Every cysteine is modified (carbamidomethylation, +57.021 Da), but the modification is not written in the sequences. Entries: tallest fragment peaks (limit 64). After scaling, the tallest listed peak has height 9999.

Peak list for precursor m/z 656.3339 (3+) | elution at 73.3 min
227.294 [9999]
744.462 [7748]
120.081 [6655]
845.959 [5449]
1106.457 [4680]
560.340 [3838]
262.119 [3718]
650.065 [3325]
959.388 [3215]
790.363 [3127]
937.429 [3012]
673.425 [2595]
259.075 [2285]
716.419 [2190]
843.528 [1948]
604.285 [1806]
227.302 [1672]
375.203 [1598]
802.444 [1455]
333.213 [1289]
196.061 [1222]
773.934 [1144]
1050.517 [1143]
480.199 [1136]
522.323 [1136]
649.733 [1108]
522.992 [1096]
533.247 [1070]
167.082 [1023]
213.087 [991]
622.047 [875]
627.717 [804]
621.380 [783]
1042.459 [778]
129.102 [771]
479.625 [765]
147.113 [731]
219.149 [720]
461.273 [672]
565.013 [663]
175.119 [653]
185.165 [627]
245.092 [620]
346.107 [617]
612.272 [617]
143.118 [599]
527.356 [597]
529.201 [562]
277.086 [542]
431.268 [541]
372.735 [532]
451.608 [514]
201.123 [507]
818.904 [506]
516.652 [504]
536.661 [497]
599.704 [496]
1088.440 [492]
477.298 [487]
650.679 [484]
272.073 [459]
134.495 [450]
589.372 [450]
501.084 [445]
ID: EM[Oxidation]SGDVRDAFVAIVQSVK 99%
Mods: oxidation on M2 | Molecular formula: C84H139N23O29S | Monoisotopic mass: 1965.9830 Da | Matched intensity: 50% | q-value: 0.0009 | Residues the ladder does not order: E1-M2, V6-F10, S16-V17
Ions assigned: y7 744.462; immonium F 120.081; y16++ 845.959; b10-H2O 1106.457; y5 560.340; b9-H2O 959.388; y6 673.425; b2-H2O 259.075; y13++ 716.419; y8 843.528; y15++ 802.444; y3 333.213; y14++ 773.934; b9-H2O++ 480.199; b2-CH4SO 213.087; y1-H2O 129.102; y1 147.113; y4 461.273; b3-H2O 346.107; b11++ 612.272; b2 277.086; internal FVAI 431.268; y7++ 372.735

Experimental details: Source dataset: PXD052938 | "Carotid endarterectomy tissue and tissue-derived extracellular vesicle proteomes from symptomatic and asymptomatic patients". The sample was prepared from Homo sapiens. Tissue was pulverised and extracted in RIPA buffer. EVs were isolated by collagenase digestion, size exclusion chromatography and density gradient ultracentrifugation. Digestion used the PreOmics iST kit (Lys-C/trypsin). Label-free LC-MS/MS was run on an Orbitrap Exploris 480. The proteins had been digested by trypsin. Fragmentation by HCD; spectra measured on Orbitrap Exploris 480.